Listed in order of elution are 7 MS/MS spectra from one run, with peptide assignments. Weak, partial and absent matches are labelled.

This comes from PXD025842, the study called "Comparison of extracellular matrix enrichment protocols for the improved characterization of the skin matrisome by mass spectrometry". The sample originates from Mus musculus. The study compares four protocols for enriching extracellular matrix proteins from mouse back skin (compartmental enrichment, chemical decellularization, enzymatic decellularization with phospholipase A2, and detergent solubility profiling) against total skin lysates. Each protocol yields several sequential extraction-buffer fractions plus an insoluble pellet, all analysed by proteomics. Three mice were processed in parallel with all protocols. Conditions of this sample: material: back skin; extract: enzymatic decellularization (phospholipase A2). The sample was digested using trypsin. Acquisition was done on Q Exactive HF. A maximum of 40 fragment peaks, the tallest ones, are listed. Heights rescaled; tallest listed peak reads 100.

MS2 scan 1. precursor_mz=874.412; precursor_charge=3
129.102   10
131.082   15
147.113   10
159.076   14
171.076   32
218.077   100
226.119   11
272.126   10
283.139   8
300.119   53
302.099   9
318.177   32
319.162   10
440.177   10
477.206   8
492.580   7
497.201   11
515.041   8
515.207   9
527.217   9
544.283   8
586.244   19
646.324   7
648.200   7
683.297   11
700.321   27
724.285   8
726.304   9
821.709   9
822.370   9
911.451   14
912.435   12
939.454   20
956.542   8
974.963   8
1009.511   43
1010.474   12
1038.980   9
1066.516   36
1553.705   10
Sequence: GTP(+15.99)GESGAAGPSGPIGSRGPSGAP(+15.99)GPDGNK (very weak, 35%); or none of these (moderate, 65%)
Fragment assignments:
* 129.102 = y_1-H2O
* 131.082 = y_2²⁺
* 147.113 = y_1
* 159.076 = b_2
* 226.119 = int(AGP)
* 272.126 = b_3
* 300.119 = int(P(+15.99)GE)
* 318.177 = y_3
* 440.177 = b_5-H2O
* 515.207 = int(P(+15.99)GESGA)
* 527.217 = b_6-H2O
* 683.297 = y_7-NH3
* 700.321 = y_7
* 726.304 = b_9-H2O
* 939.454 = y_21²⁺
* 974.963 = y_22²⁺

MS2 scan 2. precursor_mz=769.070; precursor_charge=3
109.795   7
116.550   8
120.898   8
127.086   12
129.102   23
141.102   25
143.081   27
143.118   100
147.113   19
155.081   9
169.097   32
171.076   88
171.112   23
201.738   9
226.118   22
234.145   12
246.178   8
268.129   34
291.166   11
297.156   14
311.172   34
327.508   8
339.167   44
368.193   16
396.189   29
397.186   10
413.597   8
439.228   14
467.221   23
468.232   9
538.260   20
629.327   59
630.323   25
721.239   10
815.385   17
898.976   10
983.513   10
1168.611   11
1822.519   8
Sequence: GIP(+15.99)GPAGAAGATGARGLVGEP(+15.99)GPAGSK (very weak, 30%); or none of these (moderate, 70%)
Fragment assignments:
* 129.102 = y_1-H2O
* 143.118 = a_2
* 147.113 = y_1
* 171.112 = b_2
* 226.118 = int(GPA)
* 234.145 = y_2
* 268.129 = int(P(+15.99)GP)
* 291.166 = y_3
* 297.156 = int(PAGA)
* 339.167 = int(P(+15.99)GPA)
* 368.193 = int(PAGAA)
* 396.189 = int(P(+15.99)GPAG)
* 467.221 = int(P(+15.99)GPAGA)
* 629.327 = y_7
* 815.385 = y_9
* 898.976 = y_21²⁺

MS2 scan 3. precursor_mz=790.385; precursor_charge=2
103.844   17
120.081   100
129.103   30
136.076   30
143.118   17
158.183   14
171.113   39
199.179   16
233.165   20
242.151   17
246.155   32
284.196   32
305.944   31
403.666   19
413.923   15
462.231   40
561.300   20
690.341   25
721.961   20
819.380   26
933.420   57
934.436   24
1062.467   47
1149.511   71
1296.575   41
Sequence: IGIFSENEEVTDRA (very strong, 99%)
PTMs: none
Calculated mass: 1578.7526 Da
Explained intensity: 68%
From protein: Sarcoplasmic/endoplasmic reticulum calcium ATPase 1 (Atp2a1, Q8R429)
Fragment assignments:
* 120.081 = immonium F
* 143.118 = a_2
* 171.113 = b_2
* 246.155 = y_2
* 284.196 = b_3
* 462.231 = y_4
* 561.300 = y_5
* 690.341 = y_6
* 819.380 = y_7
* 933.420 = y_8
* 1062.467 = y_9
* 1149.511 = y_10
* 1296.575 = y_11

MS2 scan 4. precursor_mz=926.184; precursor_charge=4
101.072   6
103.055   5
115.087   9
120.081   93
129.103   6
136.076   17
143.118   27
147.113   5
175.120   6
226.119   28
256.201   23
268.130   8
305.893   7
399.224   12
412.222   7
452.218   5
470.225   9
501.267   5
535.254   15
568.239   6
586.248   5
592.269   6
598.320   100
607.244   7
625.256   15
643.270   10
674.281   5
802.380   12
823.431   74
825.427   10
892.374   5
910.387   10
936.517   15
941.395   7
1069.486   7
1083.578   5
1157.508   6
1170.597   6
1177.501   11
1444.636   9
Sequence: TGDSGPAGPP(+15.99)GP(+15.99)PGPP(+15.99)GP(+15.99)PGPPSGGYDFSFLPQPPQEK (very weak, 10%); or TGDSGPAGP(+15.99)PGP(+15.99)PGPP(+15.99)GPP(+15.99)GPPSGGYDFSFLPQPPQEK (very weak, 10%); or TGDSGPAGP(+15.99)PGPP(+15.99)GPP(+15.99)GP(+15.99)PGPPSGGYDFSFLPQPPQEK (very weak, 10%); or none of these (moderate, 70%)
Localization is not certain.
Fragment assignments, taking the likeliest candidate:
* 101.072 = immonium Q
* 120.081 = immonium F
* 129.103 = y_1-H2O
* 136.076 = immonium Y
* 147.113 = y_1
* 226.119 = int(PQ)
* 268.130 = int(GPP(+15.99))
* 412.222 = y_7²⁺
* 452.218 = int(PPQE)
* 501.267 = y_4
* 535.254 = int(PP(+15.99)GP(+15.99)PG)
* 568.239 = b_7-H2O
* 586.248 = b_7
* 598.320 = y_5
* 625.256 = b_8-H2O
* 643.270 = b_8
* 823.431 = y_7
* 892.374 = b_11-H2O
* 910.387 = b_11
* 936.517 = y_8
* 1083.578 = y_9
* 1444.636 = b_17

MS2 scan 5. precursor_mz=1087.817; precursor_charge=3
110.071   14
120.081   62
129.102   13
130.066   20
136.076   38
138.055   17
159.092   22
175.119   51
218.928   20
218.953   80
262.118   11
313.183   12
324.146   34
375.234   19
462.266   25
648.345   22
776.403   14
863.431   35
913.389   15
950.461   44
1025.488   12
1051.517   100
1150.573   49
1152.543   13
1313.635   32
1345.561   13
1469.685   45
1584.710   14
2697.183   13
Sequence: WGLEDIM(+15.99)FMGDFNAGC(+57.02)SYVTSSQWSSIR as its M+1 isotope (weak, 50%); or WGLEDIMFM(+15.99)GDFNAGC(+57.02)SYVTSSQWSSIR as its M+1 isotope (very weak, 35%); or none of these (very weak, 15%)
Localization is not certain.
From protein: Deoxyribonuclease-1 (Dnase1, P49183)
Fragment assignments, taking the likeliest candidate:
* 120.081 = immonium F
* 136.076 = immonium Y
* 159.092 = immonium W
* 175.119 = y_1
* 262.118 = int(FN)
* 375.234 = y_3
* 462.266 = y_4
* 648.345 = y_5
* 776.403 = y_6
* 863.431 = y_7
* 950.461 = y_8
* 1051.517 = y_9
* 1150.573 = y_10
* 1313.635 = y_11

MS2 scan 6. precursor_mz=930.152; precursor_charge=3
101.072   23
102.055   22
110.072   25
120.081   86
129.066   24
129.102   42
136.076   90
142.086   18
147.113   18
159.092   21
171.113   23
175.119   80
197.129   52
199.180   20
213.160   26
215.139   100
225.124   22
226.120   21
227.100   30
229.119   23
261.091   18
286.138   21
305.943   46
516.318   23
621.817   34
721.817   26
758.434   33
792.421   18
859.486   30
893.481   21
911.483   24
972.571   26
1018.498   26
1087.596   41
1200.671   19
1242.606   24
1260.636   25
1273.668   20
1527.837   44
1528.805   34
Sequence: ELGDVLQRPHDPETIDLTLELLDR as its M+1 isotope (moderate, 70%); or ELGDVLQ(+0.98)RPHDPETIDLTLELLDR (very weak, 20%)
The 1 Da shift has two readings: isotope or deamidation.
From protein: Trichohyalin (Tchh, A0A0B4J1F9)
Fragment assignments, taking the likeliest candidate:
* 101.072 = immonium Q
* 102.055 = a_1
* 110.072 = immonium H
* 171.113 = int(LG)
* 175.119 = y_1
* 213.160 = int(VL)
* 215.139 = a_2
* 225.124 = b_2-H2O
* 227.100 = int(PE)
* 229.119 = int(ID)
* 286.138 = int(LGD)
* 516.318 = y_4
* 621.817 = b_11-H2O²⁺
* 758.434 = y_6
* 859.486 = y_7
* 893.481 = b_8-H2O
* 911.483 = b_8
* 972.571 = y_8
* 1087.596 = y_9
* 1200.671 = y_10
* 1242.606 = b_11-H2O
* 1260.636 = b_11
* 1527.837 = y_13

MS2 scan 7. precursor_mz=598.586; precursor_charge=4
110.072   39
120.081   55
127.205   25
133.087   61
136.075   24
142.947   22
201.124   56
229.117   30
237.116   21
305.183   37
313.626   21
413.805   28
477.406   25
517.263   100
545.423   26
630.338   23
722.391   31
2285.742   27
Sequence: DIVTKN(+0.98)GVIHLIDEVLIPDSAK as its M+1 isotope (weak, 60%); or none of these (weak, 40%)
Fragment assignments:
* 110.072 = immonium H
* 201.124 = a_2
* 229.117 = b_2
* 305.183 = y_3
* 517.263 = y_5
* 630.338 = y_6